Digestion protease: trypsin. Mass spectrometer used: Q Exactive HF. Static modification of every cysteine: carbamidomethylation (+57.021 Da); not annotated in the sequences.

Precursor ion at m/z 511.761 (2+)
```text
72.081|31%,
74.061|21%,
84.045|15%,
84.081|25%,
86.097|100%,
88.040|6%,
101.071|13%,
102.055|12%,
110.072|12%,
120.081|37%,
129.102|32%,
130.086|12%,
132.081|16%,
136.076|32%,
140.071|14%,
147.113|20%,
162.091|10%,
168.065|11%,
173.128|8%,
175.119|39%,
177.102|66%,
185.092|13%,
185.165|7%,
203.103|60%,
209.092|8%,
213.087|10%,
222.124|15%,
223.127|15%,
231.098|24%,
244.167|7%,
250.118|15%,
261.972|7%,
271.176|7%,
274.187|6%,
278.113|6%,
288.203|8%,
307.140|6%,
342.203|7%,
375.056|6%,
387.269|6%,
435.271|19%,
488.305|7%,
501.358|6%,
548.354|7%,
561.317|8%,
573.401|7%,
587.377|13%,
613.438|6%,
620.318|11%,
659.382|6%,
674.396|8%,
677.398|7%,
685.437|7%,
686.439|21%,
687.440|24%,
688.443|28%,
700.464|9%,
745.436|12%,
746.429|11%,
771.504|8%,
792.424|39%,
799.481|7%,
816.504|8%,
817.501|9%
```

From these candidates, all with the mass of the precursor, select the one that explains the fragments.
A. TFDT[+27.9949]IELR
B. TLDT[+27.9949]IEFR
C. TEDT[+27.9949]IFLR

Choice C, TEDT[+27.9949]IFLR.

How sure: strong, 90%
Assigned peaks: a1 = 74.061, Imm-E-H2O = 84.045, Imm-L/I = 86.097, Imm-D = 88.040, Imm-E = 102.055, Imm-F = 120.081, y1 = 175.119, a2 = 203.103, b2-H2O = 213.087, b2 = 231.098, y2-NH3 = 271.176, y2 = 288.203, y3 = 435.271, y4 = 548.354, y5-H2O = 659.382, y5 = 677.398, y6 = 792.424